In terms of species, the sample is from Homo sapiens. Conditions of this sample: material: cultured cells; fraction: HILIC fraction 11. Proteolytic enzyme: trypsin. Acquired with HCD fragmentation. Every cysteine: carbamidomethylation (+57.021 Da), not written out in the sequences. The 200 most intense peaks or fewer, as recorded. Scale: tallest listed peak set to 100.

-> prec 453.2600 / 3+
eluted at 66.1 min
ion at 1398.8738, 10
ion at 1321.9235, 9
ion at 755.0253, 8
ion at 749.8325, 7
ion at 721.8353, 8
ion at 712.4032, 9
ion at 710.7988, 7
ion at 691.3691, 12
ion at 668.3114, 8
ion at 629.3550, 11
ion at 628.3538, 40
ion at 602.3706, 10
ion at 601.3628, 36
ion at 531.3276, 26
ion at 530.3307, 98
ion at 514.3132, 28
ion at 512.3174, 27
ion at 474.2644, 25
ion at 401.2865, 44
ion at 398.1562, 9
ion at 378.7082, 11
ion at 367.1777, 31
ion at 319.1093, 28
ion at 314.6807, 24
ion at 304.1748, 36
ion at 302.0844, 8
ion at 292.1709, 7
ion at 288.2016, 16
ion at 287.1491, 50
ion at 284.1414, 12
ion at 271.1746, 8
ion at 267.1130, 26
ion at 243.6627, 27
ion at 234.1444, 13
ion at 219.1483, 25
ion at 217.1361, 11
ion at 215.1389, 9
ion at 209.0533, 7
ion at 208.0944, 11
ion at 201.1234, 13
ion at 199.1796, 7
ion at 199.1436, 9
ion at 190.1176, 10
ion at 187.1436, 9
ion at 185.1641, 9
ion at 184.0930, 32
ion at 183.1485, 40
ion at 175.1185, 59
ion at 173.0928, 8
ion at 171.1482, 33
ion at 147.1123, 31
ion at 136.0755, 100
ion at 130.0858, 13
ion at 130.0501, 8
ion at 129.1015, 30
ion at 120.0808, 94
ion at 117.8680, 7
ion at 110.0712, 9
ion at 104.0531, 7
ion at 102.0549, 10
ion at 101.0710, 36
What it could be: {"FRPLNEAEILR": "60%", "FRPLNQAEILR with an M+1 precursor": "25%", "none of these": "15%"}
Explained peaks under the best match:
mz,ion
102.0549,imm. E
120.0808,imm. F
175.1185,y1
271.1746,y2-NH3
287.1491,b2-NH3
288.2016,y2
304.1748,b2
314.6807,b5++
401.2865,y3
512.3174,y4-H2O
514.3132,b4
530.3307,y4
601.3628,y5
602.3706,y5 13C
628.3538,b5
629.3550,b5 13C
712.4032,y6-H2O